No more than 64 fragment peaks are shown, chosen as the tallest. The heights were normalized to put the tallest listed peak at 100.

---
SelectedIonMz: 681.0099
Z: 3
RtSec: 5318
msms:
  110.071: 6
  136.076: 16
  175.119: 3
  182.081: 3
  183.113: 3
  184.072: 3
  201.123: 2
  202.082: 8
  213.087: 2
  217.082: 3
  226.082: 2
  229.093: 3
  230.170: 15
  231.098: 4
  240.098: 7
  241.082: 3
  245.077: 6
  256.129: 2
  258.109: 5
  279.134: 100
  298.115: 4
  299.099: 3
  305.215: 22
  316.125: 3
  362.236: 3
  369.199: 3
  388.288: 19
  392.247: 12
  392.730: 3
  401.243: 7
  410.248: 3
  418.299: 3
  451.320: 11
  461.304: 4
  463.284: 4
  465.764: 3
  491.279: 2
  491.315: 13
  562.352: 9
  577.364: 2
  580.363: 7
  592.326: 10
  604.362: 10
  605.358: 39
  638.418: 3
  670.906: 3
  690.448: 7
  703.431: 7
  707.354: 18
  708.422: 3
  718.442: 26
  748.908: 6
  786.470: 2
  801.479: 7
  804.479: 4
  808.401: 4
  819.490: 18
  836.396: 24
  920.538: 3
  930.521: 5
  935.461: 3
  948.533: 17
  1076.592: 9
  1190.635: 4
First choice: [TMTpro]-SVNLTEQNSNNSAVPY
Estimated confidence: high
Next best: n/a
Chemical formula: C80[13C]7H138N22[15N]2O32
Monoisotopic mass: 2040.0085 Da
Share of listed intensity explained: 60%
Cleavages seen: 10 of 15
Measured neutral mass: 2040.008 Da
Termini: one end was not made by the enzyme
Annotated peaks:
- immonium Y, 136.076
- y1+, 182.081
- internal NS-H2O, 184.072
- internal NS, 202.082
- internal TE-H2O, 213.087
- internal NN, 229.093
- internal TE, 231.098
- internal EQ-H2O, 240.098
- internal EQ, 258.109
- y2+, 279.134
- internal NSN-H2O, 298.115
- intact tag, 305.215
- internal NSN, 316.125
- b1+, 392.247
- b2+, 491.315
- a3+, 577.364
- b3+, 605.358
- a4+, 690.448
- b4+, 718.442
- b5-H2O+, 801.479
- b5+, 819.490
- a6+, 920.538
- b6-H2O+, 930.521
- b6+, 948.533
- b7+, 1076.592
- b8+, 1190.635

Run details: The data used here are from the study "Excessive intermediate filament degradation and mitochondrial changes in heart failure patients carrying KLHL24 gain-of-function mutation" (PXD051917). The sample was sourced from Homo sapiens. Proteolytic enzyme: trypsin. Acquisition details: instrument Orbitrap Exploris 480, fragmentation HCD.